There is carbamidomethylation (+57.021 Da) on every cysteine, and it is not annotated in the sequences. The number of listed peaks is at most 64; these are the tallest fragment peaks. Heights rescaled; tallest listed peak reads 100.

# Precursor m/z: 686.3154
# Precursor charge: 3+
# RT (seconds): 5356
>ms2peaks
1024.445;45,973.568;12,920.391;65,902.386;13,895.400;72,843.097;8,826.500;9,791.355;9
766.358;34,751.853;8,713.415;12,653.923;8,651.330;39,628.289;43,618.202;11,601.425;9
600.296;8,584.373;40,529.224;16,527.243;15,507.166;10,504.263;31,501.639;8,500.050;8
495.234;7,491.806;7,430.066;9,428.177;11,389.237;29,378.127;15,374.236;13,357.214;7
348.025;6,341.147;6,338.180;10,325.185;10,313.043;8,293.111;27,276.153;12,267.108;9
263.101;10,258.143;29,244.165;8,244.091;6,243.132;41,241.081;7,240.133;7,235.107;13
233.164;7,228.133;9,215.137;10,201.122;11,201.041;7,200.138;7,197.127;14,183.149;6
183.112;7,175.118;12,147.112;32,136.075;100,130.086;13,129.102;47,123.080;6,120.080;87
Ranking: {"TPSNEVYELEEDFDLEK": "99%"}
PTMs: none
Theoretical neutral mass: 2055.9161 Da
Precursor mass error: +4.0 ppm
Bond coverage: 12 of 16
Protein: [PSI+] induction protein 2 (PIN2, Q12057)
Precursor neutral mass: 2055.924 Da
Order not shown by the fragments: T1-E5
Marked peaks: 120.080 [imm F], 129.102 [y1-H2O+], 130.086 [y1-NH3+], 136.075 [imm Y], 147.112 [y1+], 215.137 [internal EL-CO], 235.107 [internal DF-CO], 243.132 [internal EL], 244.091 [internal NE], 258.143 [a3+], 263.101 [internal DF], 276.153 [y2+], 293.111 [internal YE], 378.127 [internal DFD], 389.237 [y3+], 428.177 [internal PSNE], 504.263 [y4+], 507.166 [internal EDFD], 527.243 [internal PSNEV], 529.224 [b5+], 600.296 [a6+], 628.289 [b6+], 651.330 [y5+], 766.358 [y6+], 791.355 [b7+], 895.400 [y7+], 902.386 [b8-H2O+], 920.391 [b8+], 1024.445 [y8+]

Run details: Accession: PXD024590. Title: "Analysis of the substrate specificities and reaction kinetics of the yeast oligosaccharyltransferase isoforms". The biological material was derived from Saccharomyces cerevisiae. Sample conditions: strain: BY4742 derivative; material: purified oligosaccharyltransferase complex; genotype: OST3 complex only (ost6 deletion, OST3 overexpression, OST4-1D4 tag); extract: tryptic peptides, EndoH deglycosylated. Protein cleavage by trypsin. Recorded with HCD fragmentation (instrument: Q Exactive).